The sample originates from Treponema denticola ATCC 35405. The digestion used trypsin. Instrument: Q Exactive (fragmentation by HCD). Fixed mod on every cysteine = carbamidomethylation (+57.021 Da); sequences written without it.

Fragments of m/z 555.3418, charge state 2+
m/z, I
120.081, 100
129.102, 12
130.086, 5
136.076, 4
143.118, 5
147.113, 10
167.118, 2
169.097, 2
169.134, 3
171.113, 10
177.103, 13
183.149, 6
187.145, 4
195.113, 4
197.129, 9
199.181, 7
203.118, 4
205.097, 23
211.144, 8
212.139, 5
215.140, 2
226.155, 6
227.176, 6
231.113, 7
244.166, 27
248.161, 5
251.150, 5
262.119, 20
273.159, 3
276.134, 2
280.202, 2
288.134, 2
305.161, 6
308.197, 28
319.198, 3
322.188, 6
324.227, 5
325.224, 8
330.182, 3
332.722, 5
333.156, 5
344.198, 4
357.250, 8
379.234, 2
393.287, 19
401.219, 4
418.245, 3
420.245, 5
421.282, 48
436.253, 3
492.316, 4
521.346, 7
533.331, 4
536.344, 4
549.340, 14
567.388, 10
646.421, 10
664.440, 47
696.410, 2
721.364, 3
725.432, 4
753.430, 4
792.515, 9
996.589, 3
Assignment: LGFGAPPLLPK
Confidence in the match: 99%
Mods: none
Chemical formula: C55H88N12O12
Monoisotopic mass: 1108.6645 Da
Precursor mass error: +4.1 ppm
Matched intensity: 60%
Protein match: Alcohol dehydrogenase, iron-containing (TDE_1915, Q73LF0)
Location: 161-171
Observed mass: 1108.669 Da
Order not shown by the fragments: F3-A5, P7-L8
Peak labels:
  120.081 Imm-F
  421.282 PPLL internal
  664.440 y6
  308.197 PPL internal
  244.166 y2
  262.119 GFG internal
  129.102 y1-18
  567.388 y5
  147.113 y1
  171.113 b2
  357.250 y3
  226.155 y2-18
  332.722 y6^2
  333.156 GFGA internal
  143.118 a2
  324.227 PLL internal
  130.086 y1-17
  753.430 b8
  725.432 a8
  996.589 y10
  379.234 APPL internal
  276.134 FGA internal